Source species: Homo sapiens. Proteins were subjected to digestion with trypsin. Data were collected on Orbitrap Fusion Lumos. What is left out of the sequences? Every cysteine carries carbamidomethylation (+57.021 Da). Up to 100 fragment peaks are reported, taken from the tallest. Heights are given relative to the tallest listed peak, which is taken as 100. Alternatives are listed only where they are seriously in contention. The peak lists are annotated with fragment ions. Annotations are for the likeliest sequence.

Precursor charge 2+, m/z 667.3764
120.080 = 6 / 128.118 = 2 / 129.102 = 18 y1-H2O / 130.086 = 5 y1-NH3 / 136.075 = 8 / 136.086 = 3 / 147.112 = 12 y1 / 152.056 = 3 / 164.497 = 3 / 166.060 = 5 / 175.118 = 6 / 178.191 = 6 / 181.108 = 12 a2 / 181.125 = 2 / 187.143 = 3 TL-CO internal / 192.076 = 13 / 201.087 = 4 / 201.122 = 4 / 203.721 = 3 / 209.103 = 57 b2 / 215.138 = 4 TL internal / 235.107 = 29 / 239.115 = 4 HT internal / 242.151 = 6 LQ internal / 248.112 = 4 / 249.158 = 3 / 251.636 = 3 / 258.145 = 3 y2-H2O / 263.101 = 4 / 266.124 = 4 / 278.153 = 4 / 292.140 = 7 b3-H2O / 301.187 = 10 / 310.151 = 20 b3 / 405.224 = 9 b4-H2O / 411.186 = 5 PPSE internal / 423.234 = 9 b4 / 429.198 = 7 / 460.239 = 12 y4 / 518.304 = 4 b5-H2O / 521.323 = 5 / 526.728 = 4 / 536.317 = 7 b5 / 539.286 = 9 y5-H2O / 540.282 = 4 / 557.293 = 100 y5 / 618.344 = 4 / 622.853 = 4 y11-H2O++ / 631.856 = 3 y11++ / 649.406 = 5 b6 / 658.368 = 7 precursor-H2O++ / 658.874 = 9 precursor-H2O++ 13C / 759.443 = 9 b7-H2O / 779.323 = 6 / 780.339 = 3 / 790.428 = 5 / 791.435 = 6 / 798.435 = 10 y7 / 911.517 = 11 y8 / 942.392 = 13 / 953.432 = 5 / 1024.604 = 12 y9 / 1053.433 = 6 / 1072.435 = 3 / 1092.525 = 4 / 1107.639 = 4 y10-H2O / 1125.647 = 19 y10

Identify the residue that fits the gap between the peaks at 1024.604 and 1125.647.
The gap amounts to 101.043; the matching residue is threonine (T) at residue mass 101.048.

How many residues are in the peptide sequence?
12 residues.

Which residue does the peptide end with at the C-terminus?
Lysine, written K.

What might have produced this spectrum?
AHTLILQPPSEK
Confidence: 99%

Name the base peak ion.
The ion y5 accounts for m/z 557.293: the last 5 residues (PPSEK), charge 1+.

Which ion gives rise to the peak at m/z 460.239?
That peak, m/z 460.239, is y4: the last 4 residues (PSEK), charge 1+.

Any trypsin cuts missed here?
No missed sites.